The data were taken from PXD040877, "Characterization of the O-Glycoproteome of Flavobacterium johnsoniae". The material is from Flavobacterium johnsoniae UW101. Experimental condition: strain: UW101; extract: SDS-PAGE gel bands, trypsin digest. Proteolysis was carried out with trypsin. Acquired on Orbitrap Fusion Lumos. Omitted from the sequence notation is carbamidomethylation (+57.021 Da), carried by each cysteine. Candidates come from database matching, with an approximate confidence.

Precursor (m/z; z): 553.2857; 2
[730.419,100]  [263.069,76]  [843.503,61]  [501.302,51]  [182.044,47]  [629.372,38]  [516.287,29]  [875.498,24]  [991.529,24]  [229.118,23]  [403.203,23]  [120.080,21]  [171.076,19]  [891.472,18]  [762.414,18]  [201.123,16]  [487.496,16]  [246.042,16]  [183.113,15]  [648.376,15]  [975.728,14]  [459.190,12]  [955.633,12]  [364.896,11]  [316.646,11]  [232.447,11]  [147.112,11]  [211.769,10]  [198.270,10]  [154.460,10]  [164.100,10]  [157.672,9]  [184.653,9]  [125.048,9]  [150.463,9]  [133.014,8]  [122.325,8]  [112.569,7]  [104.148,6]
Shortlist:
  DM(+15.99)ITLLNNR: secure, 99%
Elemental formula: C45H80N14O16S
Error: -2.6 ppm
Share of listed intensity explained: 41%
Cleavages seen: 5 of 8
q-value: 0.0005
Species: Flavobacterium johnsoniae
Observed mass: 1104.557 Da
Order not shown by the fragments: D1-M2, N7-R9
What each peak is: b2 = 263.07, y3 = 403.20, b4-H2O = 459.19, y4 = 516.29, y5 = 629.37, y6 = 730.42, y7 = 843.50